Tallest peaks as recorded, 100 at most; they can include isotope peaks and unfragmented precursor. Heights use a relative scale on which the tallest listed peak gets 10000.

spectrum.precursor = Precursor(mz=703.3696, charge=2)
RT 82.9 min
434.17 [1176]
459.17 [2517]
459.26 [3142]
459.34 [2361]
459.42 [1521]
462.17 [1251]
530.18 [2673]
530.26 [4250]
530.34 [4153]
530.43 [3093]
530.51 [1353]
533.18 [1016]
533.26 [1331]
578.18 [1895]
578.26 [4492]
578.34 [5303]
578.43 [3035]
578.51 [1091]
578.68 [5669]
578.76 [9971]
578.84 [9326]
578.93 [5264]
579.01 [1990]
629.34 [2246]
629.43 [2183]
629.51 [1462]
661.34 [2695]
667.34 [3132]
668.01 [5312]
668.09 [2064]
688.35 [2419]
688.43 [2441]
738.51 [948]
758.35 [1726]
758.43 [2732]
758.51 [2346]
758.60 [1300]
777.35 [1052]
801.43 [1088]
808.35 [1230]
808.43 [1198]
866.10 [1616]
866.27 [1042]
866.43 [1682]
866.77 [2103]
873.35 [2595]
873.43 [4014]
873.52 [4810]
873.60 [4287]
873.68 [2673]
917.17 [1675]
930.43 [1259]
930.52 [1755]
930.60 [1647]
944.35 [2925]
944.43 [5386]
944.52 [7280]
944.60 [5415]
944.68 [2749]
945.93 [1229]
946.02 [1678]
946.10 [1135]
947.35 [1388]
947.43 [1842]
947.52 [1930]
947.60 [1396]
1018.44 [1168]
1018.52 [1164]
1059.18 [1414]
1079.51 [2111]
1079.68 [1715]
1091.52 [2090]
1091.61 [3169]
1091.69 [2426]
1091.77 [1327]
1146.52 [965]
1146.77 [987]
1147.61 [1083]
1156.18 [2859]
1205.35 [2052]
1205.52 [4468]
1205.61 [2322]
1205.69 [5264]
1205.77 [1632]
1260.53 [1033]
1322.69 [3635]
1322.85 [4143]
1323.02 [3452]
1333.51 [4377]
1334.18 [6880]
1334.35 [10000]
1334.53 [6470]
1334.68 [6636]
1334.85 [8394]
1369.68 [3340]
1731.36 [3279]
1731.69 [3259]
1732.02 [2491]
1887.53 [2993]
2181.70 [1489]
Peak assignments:
944.52,y9
1205.69,y11
873.52,y8
530.26,y5
1091.61,y10
459.26,y4
758.43,y7
629.34,y6
947.52,b9
930.52,b9-NH3
533.26,b5
462.17,b4
434.17,a4
1018.44,b10
777.35,b7
1146.52,b11
Best hit: VTNFADEVAAQLK
Assignment confidence: 90%
Modifications: none; Chemical formula: C62H100N16O21; Explained intensity: 15%; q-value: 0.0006

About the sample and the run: The study's record names Mycoplasmoides genitalium G37 and Mycoplasma mycoides subsp. capri str. GM12. The protease here was trypsin. Recorded on LTQ Orbitrap Velos Pro. Low-resolution MS/MS; allow 0.5 m/z on fragment masses.